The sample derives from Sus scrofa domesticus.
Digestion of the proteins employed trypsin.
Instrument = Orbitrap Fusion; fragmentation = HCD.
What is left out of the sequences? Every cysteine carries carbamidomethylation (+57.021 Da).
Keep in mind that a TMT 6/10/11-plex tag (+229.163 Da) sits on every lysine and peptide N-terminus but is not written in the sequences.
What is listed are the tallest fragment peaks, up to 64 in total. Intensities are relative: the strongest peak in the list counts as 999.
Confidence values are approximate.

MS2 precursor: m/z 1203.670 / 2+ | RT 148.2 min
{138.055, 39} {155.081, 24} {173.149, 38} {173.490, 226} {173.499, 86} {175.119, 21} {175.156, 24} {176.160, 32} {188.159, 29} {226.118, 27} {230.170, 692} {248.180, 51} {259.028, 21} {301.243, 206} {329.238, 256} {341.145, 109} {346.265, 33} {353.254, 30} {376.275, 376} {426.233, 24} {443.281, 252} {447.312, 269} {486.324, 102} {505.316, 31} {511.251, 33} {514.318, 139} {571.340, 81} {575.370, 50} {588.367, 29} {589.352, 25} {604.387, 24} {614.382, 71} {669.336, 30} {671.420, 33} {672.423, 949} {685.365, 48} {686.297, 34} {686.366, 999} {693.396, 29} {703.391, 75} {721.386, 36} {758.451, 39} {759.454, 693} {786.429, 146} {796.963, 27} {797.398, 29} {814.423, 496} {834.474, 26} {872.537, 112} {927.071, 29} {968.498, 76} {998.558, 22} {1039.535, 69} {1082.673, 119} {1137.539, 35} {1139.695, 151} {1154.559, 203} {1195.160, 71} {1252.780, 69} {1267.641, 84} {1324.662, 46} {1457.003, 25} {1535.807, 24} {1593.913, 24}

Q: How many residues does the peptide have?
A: A total of 20 residues.

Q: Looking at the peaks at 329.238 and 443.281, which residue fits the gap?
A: The distance between the peaks is 114.043, which fits the residue mass of asparagine (N), 114.043.

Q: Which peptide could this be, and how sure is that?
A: VNAGDQPGADLGPLISPQAK, confident

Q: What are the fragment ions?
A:
376.275,y1 +K
447.312,y2 +A
575.370,y3 +Q
672.423,y4 +P
759.454,y5 +S
872.537,y6 +I
1082.673,y8 +PL
1139.695,y9 +G
1252.780,y10 +L
796.963,y14²⁺
329.238,b1 +V
443.281,b2 +N
514.318,b3 +A
571.340,b4 +G
686.366,b5 +D
814.423,b6 +Q
968.498,b8 +PG
1039.535,b9 +A
1154.559,b10 +D
1267.641,b11 +L
1324.662,b12 +G
669.336,b5-NH3
797.398,b6-NH3
1137.539,b10-NH3
301.243,a1
486.324,a3
786.429,a6
1195.160,precursor-NH3²⁺
155.081,int PG
226.118,int QP
341.145,int DQP
426.233,int ISPQ
511.251,int PGADLG
230.170,tag ion

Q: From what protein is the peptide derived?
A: Methylmalonate-semialdehyde/malonate-semialdehyde dehydrogenase [acylating], mitochondrial (ALDH6A1, A0A8D1DYX8), residues 344 to 363 (other genes whose proteins hold it: 2).